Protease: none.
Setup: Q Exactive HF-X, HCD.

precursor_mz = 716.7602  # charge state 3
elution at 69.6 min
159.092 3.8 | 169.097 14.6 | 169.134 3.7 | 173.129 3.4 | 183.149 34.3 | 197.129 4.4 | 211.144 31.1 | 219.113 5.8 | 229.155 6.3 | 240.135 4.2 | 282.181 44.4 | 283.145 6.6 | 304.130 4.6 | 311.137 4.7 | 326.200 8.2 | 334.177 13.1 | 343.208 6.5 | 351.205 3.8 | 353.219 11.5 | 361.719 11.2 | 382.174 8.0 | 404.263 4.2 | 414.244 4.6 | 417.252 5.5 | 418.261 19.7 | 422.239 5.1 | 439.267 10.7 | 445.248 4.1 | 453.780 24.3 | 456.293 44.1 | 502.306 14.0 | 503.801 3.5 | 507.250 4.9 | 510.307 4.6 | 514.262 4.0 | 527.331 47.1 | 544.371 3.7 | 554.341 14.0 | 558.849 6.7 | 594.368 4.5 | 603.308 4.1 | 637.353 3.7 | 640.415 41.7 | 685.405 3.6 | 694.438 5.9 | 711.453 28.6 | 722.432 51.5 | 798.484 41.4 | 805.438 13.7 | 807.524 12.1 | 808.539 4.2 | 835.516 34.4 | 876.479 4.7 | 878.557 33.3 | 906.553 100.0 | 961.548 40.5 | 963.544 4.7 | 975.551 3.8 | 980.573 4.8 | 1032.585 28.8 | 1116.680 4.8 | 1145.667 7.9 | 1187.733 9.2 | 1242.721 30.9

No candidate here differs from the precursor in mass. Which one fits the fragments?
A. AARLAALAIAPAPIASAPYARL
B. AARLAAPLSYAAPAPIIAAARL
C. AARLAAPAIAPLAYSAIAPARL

Choice C, AARLAAPAIAPLAYSAIAPARL. Matches among the b and y ions: 4 for A, 2 for B and 22 for C.

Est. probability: 99%
Ions assigned: 169.097 [int(AP)] | 183.149 [int(PL-CO)] | 211.144 [int(PL)] | 240.135 [int(AAP)] | 282.181 [int(PAI)] | 326.200 [b7++] | 353.219 [int(LAAP)] | 361.719 [b8++] | 418.261 [b9++] | 439.267 [y4-NH3] | 445.248 [int(PLAY)] | 453.780 [b10++] | 456.293 [y4] | 502.306 [b11++] | 510.307 [y5-NH3] | 527.331 [y5] | 554.341 [b6] | 558.849 [b12++] | 594.368 [b13++] | 640.415 [y6] | 694.438 [a8] | 711.453 [y7] | 722.432 [b8] | 798.484 [y8] | 807.524 [a9] | 835.516 [b9] | 878.557 [a10] | 906.553 [b10] | 961.548 [y9] | 1032.585 [y10] | 1116.680 [b12] | 1145.667 [y11] | 1187.733 [b13] | 1242.721 [y12]